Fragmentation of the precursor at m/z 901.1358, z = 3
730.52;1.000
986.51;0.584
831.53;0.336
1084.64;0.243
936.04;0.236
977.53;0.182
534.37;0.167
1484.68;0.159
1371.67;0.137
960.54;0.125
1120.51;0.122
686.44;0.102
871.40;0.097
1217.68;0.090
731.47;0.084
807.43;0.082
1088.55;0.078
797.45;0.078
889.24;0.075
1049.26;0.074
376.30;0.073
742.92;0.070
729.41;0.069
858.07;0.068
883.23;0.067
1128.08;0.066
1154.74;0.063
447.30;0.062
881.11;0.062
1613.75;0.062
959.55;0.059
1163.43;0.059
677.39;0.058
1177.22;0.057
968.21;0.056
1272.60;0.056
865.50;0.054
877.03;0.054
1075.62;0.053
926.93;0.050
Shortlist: {"SSVSHSVLSEMQVIEQETPVSAK[TMT6plex]": "99%"}
Modified residues: a TMT 6/10/11-plex tag on K23; Chemical formula: C112[13C]4H194N29[15N]O41S; Share of listed intensity explained: 84%; Measured neutral mass: 2700.386 Da
Annotation:
| m/z | ion |
|---|---|
| 376.30 | y1 |
| 447.30 | y2 |
| 534.37 | y3 |
| 677.39 | b13-H2O 2+ |
| 686.44 | b13 2+ |
| 730.52 | y5 |
| 731.47 | y5 isotope |
| 742.92 | b14 2+ |
| 797.45 | b8 |
| 807.43 | b15 2+ |
| 831.53 | y6 |
| 871.40 | b16 2+ |
| 926.93 | b17-H2O 2+ |
| 936.04 | b17 2+ |
| 960.54 | y7 |
| 977.53 | b18-H2O 2+ |
| 986.51 | b18 2+ |
| 1075.62 | b20-H2O 2+ |
| 1084.64 | b20 2+ |
| 1088.55 | y8 |
| 1128.08 | b21 2+ |
| 1154.74 | b22-H2O 2+ |
| 1163.43 | b22 2+ |
| 1217.68 | y9 |
| 1272.60 | b12 |
| 1371.67 | b13 |
| 1484.68 | b14 |
| 1613.75 | b15 |

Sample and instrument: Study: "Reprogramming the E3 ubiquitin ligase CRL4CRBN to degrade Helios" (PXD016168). The sample originates from Homo sapiens. Cleaved with trypsin. The peptide ions were fragmented by CID; the mass spectrometer was Orbitrap Fusion Lumos. MS2 resolution: low (0.5 m/z tolerance).